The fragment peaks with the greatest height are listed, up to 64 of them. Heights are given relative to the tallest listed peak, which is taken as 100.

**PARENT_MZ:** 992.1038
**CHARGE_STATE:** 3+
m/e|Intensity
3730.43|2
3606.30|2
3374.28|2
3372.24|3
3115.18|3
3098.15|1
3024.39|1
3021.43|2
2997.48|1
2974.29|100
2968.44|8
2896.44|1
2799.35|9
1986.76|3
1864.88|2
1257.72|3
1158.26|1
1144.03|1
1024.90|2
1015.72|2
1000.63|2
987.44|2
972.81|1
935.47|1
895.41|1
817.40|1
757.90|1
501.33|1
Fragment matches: 1000.63 = y9 | 1257.72 = y11 | 757.90 = y13++ | 2974.29 = precursor
Possible identities:
1. DRC[+57.0215]PC[+57.0215]PC[+57.0215]PC[+57.0215]PC[+57.0215]PC[+57.0215]PC[+57.0215]PVIRPPPPK | 60%
Observed mass: 2973.290 Da

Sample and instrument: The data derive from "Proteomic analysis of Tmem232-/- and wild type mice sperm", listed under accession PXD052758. The material is from Mus musculus. Recorded for this sample: material: sperm from caudal epididymis; time: 8 weeks old; multiplexed genotypes: Tmem232 knockout and wild type. enzyme=trypsin. The experiment used timsTOF Pro as its mass spectrometer. These are deconvoluted peaks, so an ion of higher charge, the precursor included, can appear at its 1+ m/z.